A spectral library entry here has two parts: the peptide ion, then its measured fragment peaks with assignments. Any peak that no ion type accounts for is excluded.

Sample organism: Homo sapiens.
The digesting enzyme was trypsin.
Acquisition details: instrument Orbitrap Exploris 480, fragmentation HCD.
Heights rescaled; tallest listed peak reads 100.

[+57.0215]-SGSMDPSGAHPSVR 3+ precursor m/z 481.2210
```
145.061[7] (b(1))
174.087[12] (a(2))
175.118[24] (y(1))
184.071[29] (b(2)-H2O)
198.086[10] (int SGA-H2O)
202.082[22] (b(2))
216.097[6] (int SGA)
242.114[6] (int PSG)
271.103[5] (b(3)-H2O)
289.114[5] (b(3))
313.149[8] (int PSGA)
334.104[9] (int SMD)
361.218[7] (y(3))
433.204[5] (y(13)(3+))
441.245[11] (y(4)-NH3)
450.208[13] (int PSGAH)
454.238[6] (y(9)(2+))
458.270[100] (y(4))
595.333[30] (y(5))
666.363[11] (y(6))
723.387[30] (y(7))
810.417[34] (y(8))
907.470[46] (y(9))
1022.500[10] (y(10))
```
Posterior probability: 85%